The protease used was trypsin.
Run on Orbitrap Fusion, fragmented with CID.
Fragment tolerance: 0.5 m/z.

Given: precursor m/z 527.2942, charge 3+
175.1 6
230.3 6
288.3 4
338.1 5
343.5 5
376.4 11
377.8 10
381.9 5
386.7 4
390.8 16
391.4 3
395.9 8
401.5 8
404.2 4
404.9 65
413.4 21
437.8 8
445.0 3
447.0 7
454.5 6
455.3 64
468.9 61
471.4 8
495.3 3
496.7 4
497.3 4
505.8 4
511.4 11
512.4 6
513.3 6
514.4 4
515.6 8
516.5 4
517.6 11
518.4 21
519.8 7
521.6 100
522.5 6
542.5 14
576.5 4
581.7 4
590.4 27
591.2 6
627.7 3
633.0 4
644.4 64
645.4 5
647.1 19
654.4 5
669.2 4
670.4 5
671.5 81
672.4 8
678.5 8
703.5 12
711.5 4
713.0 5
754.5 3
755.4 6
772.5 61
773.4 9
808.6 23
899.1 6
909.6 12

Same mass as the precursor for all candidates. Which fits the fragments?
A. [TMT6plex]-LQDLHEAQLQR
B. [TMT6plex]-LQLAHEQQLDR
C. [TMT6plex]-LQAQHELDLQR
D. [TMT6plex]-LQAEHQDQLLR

D
The number of matched b and y ions is 6 for A, 5 for B, 12 for C and 19 for D.

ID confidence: confident
Ion assignments:
* 175.1 = y1
* 288.3 = y2
* 401.5 = y3
* 644.4 = y5
* 772.5 = y6
* 909.6 = y7
* 455.3 = y7^2+
* 519.8 = y8^2+
* 413.4 = y10^3+
* 343.5 = b1
* 471.4 = b2
* 542.5 = b3
* 671.5 = b4
* 808.6 = b5
* 404.9 = b5^2+
* 468.9 = b6^2+
* 590.4 = b8^2+
* 647.1 = b9^2+
* 703.5 = b10^2+
* 754.5 = y6-H2O
* 377.8 = y6-H2O^2+
* 517.6 = b7-H2O^2+
* 521.6 = prec-H2O^3+
* 645.4 = y5 iso1
* 672.4 = b4 iso1
* 773.4 = y6 iso1